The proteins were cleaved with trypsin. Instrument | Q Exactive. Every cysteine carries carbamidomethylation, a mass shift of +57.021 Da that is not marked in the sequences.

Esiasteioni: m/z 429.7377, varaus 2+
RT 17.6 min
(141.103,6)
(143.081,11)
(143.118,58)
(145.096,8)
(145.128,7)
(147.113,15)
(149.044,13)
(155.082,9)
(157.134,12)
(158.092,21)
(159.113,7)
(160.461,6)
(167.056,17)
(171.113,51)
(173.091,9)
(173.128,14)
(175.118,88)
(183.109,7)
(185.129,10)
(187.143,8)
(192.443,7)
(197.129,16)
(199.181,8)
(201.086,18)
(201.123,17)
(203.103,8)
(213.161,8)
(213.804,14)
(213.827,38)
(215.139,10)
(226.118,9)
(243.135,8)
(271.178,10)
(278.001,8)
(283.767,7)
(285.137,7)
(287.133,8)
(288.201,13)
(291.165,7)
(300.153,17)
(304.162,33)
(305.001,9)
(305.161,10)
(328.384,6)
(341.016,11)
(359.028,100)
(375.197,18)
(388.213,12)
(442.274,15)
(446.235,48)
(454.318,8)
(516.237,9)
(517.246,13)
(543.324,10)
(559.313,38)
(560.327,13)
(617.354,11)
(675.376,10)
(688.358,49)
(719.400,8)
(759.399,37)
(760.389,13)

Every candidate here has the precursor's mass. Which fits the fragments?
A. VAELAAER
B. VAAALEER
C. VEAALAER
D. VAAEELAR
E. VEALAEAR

A; VAELAAER. Totals of matched b and y ions: 9 for A, 5 for B, 6 for C, 4 for D and 6 for E.

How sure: 0.99
Labelled peaks: 175.118 = y1 +R, 304.162 = y2 +E, 375.197 = y3 +A, 446.235 = y4 +A, 559.313 = y5 +L, 688.358 = y6 +E, 759.399 = y7 +A, 171.113 = b2 +VA, 300.153 = b3 +E, 158.092 = y1-NH3, 287.133 = y2-NH3, 143.118 = a2, 143.081 = int AA, 157.134 = int LA-CO, 173.091 = int AE-CO, 185.129 = int LA, 201.086 = int AE, 215.139 = int EL-CO, 243.135 = int EL